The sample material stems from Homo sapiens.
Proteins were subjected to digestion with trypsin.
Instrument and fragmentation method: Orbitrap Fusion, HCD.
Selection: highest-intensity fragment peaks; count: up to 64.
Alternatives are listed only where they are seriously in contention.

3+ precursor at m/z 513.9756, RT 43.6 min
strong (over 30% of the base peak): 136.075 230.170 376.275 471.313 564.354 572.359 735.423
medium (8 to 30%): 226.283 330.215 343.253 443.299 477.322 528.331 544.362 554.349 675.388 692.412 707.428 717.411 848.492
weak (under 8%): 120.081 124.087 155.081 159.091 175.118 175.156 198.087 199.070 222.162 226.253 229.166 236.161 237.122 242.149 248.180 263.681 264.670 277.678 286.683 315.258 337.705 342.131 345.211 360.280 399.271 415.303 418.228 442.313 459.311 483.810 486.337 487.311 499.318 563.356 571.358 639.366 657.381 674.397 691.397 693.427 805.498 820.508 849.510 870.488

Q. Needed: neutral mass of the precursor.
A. Result 1538.905 Da; calc: (m/z − 1.00728) × 3.

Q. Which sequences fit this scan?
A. (tmt)-IQTYLQSTK(tmt)
Confidence in the match: 0.99
Not ruled out: none

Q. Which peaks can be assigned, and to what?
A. 136.08 = imm Y, 572.36 = b3, 564.35 = y3, 735.42 = b4, 376.28 = y1, 471.31 = b2, 230.17 = tag ion, 477.32 = y2, 554.35 = b3-H2O, 707.43 = a4, 343.25 = b1, 692.41 = y4, 675.39 = y4-NH3, 544.36 = a3, 717.41 = b4-H2O, 315.26 = a1, 337.71 = y4-H2O 2+, 805.50 = y5, 674.40 = y4-H2O, 242.15 = internal LQ, 459.31 = y2-H2O

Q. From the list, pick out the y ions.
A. y1, y2, y3, y4 and y5.

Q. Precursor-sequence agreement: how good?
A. The calculated m/z equals 513.9764; accordingly, the error equals -1.6 ppm.

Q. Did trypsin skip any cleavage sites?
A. Missed sites: 0.